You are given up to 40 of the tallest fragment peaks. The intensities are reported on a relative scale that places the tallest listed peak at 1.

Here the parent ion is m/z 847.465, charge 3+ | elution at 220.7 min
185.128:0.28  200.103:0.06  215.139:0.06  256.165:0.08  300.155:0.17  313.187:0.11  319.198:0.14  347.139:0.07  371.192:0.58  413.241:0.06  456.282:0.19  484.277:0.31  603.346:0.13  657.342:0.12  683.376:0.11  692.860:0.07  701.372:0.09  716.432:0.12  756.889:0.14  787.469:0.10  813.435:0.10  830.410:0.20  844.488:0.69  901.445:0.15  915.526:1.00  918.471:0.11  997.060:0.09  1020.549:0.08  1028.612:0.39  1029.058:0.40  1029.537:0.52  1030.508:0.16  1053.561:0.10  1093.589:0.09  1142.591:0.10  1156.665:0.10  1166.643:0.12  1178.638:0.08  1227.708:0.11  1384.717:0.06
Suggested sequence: AIADLPSKEQLM(+15.99)AQIAGAINAVATK - 0.99
Modified residues: oxidation on M12; Molecular formula: C110H190N30O36S; Matched intensity: 80%; Cleavages seen: 15 of 24; Observed mass: 2539.373 Da
What each peak is:
b2 185.128
AQ internal 200.103
b3 256.165
IAD internal 300.155
PSK internal 313.187
y3 319.198
M(+15.99)AQ internal 347.139
b4 371.192
IADL internal 413.241
a5 456.282
b5 484.277
y6 603.346
b12++ 657.342
PSKEQL internal 683.376
b13++ 692.860
y7 716.432
b14++ 756.889
y8 787.469
b15++ 813.435
y9 844.488
y10 915.526
y20-CH4SO++ 997.060
y20-NH3++ 1020.549
y11 1028.612
y20++ 1029.058
b10 1053.561
y12 1156.665
b11 1166.643
y23++ 1178.638
y13 1227.708
b13 1384.717

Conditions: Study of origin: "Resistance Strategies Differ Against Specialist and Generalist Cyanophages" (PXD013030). Conditions of this sample: organism: Synechococcus; treatment: cyanophage infection. enzyme=trypsin. Peptides were fragmented with HCD and the spectra were recorded on Q Exactive.